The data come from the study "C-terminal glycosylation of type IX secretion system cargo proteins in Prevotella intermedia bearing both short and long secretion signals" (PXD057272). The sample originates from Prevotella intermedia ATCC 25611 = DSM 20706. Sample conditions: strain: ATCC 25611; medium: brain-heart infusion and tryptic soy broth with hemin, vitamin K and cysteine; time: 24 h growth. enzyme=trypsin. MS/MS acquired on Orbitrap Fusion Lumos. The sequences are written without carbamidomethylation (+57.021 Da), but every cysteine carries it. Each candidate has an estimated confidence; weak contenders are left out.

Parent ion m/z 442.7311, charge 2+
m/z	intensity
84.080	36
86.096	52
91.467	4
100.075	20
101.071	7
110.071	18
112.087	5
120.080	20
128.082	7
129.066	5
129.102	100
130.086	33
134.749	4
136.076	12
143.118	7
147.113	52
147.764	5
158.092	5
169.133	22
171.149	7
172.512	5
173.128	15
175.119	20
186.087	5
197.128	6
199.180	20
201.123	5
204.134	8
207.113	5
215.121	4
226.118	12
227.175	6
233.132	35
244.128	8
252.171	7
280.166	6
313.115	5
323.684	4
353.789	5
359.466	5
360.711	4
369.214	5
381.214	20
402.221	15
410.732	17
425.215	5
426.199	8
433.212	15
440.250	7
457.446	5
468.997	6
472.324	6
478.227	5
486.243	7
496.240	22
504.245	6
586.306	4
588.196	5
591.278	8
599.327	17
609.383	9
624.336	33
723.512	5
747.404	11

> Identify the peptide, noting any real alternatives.
M[Oxidation]IKDSFK (confidence 99%)

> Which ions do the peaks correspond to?
84.080 [immonium K-NH3], 86.096 [immonium L/I], 120.080 [immonium F], 129.102 [y1-H2O], 130.086 [y1-NH3], 147.113 [y1], 197.128 [b2-CH4SO], 233.132 [a2], 369.214 [y6++], 381.214 [y3], 410.732 [parent-CH4SO++], 440.250 [b4-CH4SO], 478.227 [y4-H2O], 486.243 [b4-H2O], 496.240 [y4], 504.245 [b4], 591.278 [b5], 624.336 [y5]

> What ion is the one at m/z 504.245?
The ion observed at m/z 504.245 is b4. It represents the first 4 residues (MIKD), charge 1+.